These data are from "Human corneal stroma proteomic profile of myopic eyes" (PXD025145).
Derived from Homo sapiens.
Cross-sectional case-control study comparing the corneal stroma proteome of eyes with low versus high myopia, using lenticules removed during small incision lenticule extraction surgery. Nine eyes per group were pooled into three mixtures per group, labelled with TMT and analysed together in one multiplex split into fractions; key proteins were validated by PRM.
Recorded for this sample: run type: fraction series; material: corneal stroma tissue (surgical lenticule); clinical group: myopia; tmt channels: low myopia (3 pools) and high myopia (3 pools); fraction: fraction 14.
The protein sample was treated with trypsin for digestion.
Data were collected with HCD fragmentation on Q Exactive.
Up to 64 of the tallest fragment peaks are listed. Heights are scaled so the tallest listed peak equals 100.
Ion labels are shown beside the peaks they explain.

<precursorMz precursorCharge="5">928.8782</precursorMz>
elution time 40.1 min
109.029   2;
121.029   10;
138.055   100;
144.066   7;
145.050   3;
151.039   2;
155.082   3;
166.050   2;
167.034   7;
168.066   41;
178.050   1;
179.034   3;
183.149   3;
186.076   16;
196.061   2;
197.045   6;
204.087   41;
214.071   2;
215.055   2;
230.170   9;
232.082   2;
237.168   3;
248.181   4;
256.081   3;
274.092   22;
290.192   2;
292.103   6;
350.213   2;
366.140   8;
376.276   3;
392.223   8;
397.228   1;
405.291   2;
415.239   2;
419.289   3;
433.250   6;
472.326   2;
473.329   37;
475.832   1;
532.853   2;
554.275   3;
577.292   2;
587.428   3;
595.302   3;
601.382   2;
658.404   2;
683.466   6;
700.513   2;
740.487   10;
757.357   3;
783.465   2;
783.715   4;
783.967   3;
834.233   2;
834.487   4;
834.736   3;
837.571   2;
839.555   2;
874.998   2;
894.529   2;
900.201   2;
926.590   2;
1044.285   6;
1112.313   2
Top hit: none found